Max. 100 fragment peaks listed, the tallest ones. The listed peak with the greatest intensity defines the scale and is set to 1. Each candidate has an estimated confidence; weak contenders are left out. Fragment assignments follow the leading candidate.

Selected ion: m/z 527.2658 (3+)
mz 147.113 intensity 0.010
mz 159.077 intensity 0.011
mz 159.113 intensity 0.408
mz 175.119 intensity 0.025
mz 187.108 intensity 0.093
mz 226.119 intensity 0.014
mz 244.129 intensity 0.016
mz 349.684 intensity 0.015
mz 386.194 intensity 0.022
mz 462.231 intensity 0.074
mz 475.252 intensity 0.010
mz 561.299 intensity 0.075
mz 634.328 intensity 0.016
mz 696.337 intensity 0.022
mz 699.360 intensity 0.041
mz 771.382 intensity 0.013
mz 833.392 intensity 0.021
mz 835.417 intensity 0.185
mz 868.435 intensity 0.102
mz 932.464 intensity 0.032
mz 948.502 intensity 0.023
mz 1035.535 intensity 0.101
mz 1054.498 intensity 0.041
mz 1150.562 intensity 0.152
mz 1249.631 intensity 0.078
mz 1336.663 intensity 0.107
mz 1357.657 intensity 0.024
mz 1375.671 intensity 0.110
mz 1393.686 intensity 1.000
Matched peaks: 175.12: y1 +R, 462.23: y4 +GTE, 561.30: y5 +V, 349.68: y6++ +H, 835.42: y7 +H, 948.50: y8 +L, 1035.54: y9 +S, 1150.56: y10 +D, 1249.63: y11 +V, 1336.66: y12 +S, 1393.69: y13 +G, 187.11: b2 +SV, 244.13: b3 +G, 1375.67: y13-H2O, 226.12: b3-H2O, 159.11: a2, 159.08: int(GT)
Match: SVGSVDSLHHVGTER (near certain, 99%)
Modifications: none
Elemental formula: C65H106N22O24
Precursor mass error: +0.3 ppm
Matched intensity: 88%
Backbone bonds with an ion: 11 of 14
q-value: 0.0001
From protein: CLIP-associating protein isoform X1 (LOC113500354, A0A7E5W8E6)
Taxon: Trichoplusia ni
Observed mass: 1578.776 Da
Residues the ladder does not order: S1-V2, G12-E14

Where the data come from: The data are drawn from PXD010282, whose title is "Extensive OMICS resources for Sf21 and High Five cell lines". Species listed for the study: Spodoptera frugiperda and Trichoplusia ni. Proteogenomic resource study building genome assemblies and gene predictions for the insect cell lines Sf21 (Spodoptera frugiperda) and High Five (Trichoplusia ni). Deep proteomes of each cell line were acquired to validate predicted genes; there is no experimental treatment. Enzyme: trypsin. Multiply charged fragments may be listed at their singly charged m/z, since the data were charge-deconvoluted.